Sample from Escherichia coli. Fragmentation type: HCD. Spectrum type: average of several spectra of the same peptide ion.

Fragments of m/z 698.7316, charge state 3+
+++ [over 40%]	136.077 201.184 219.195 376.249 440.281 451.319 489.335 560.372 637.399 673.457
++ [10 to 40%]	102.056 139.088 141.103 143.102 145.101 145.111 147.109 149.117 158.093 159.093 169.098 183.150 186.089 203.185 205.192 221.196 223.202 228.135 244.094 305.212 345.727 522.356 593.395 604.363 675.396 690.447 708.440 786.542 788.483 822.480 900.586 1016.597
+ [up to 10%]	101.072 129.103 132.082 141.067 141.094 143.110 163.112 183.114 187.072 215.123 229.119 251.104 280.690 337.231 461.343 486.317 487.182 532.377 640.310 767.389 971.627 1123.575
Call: [iTRAQ8plex]-ALALLNAN[Deamidated]GENAWK[iTRAQ8plex]
P(correct): 98%
Also possible: none
Modified residues: an iTRAQ 8-plex tag on the N-terminus, deamidation on N8 and an iTRAQ 8-plex tag on K14
Formula: C80[13C]14H152N24[15N]2O27
Bond coverage: 11 of 13
Ion assignments:
y1	451.319
y2	637.399
y3	708.440
y4	822.480
y7	1123.575
b1	376.249
b2	489.335
b3	560.372
b4	673.457
b5	786.542
b6	900.586
b7	971.627
a2	461.343
a3	532.377
int NA-28	158.093
int NA	186.089
int AN[Deamidated]	187.072
int LN	228.135
int EN	244.094
E immonium	102.056
W immonium	159.093
whole tag	305.212